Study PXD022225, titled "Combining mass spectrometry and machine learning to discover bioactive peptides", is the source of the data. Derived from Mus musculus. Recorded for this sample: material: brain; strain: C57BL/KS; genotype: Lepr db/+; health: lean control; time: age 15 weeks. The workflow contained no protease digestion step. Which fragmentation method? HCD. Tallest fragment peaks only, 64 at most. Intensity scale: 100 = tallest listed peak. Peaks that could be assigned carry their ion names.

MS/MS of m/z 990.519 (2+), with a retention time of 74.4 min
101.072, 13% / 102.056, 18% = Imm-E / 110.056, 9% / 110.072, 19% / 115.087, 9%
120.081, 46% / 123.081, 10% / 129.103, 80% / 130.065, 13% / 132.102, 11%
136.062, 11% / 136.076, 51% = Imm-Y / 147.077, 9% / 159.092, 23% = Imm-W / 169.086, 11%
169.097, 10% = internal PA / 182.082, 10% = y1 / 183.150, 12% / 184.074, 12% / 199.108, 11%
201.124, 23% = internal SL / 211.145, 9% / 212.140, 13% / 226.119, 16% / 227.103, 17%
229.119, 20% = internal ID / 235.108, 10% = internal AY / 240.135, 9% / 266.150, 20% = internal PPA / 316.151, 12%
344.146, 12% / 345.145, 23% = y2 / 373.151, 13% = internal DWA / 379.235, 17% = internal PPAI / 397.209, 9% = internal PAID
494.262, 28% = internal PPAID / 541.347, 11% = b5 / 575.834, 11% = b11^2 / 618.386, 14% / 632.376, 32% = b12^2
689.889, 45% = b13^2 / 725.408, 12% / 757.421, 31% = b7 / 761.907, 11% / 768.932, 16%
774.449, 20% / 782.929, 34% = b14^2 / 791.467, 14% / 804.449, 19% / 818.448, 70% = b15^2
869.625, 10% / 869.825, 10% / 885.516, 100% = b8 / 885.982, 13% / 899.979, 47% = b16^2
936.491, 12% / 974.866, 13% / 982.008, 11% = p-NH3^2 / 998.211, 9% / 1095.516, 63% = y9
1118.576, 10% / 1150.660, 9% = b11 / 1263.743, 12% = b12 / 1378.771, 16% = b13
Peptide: RLASLSEKPPAIDWAYY 99%
Modified residues: none
Elemental formula: C93H138N22O26
Calculated mass: 1979.0153 Da
Bonds covered: 9 of 16
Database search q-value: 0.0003
Source protein: ATP synthase peripheral stalk subunit d, mitochondrial (Atp5pd, Q9DCX2)
Location: 41-57
Measured neutral mass: 1979.023 Da
Stretches of unproven order: R1-L5, S6-E7, P9-A11